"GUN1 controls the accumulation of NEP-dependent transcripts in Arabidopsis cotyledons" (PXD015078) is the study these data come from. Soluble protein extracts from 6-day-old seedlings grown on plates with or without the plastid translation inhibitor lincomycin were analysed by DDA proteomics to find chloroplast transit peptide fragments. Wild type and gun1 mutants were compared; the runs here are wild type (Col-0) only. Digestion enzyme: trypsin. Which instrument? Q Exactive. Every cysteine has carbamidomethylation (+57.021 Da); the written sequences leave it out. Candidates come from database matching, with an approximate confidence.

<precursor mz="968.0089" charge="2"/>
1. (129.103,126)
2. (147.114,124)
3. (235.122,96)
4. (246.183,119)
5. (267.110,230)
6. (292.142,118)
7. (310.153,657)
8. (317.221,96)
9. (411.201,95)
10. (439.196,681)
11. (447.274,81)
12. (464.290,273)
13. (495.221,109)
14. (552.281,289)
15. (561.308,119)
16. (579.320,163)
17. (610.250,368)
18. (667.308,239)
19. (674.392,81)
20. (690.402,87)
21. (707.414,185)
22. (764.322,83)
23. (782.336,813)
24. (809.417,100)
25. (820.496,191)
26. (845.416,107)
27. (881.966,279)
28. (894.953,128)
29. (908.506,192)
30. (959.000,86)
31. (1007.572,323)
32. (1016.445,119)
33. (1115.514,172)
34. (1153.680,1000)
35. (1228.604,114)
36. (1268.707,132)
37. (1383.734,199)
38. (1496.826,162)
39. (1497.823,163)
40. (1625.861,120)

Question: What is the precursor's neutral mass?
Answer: Multiplying (m/z − 1.00728) by 2 gives a neutral mass of 1934.003 Da.

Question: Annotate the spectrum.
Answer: y1 147.114, y2 246.183, y3 317.221, y4 464.290, y5 579.320, y6 707.414, y7 820.496, y10 1153.680, y11 1268.707, y12 1383.734, y13 1496.826, y14 1625.861, y15(2+) 881.966, b3 310.153, b4 439.196, b5 552.281, b6 667.308, b7 782.336, b9 1016.445, b10 1115.514, b11 1228.604, b15(2+) 845.416, b16(2+) 894.953, y1-H2O 129.103, y5-H2O 561.308, b3-H2O 292.142, b7-H2O 764.322, a4 411.201, parent-H2O(2+) 959.000, int PH 235.122, int HE 267.110, int PHVI 447.274, int HEID 495.221, int PHVIKD 690.402, y13+i 1497.823

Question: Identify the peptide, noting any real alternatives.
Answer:
* TAHEIDDPHVIKDFAVK (secure)

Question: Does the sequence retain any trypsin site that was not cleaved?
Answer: It contains 1, located after K12.

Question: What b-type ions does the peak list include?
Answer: b3, b4, b5, b6, b7, b9, b10, b11, b15 and b16.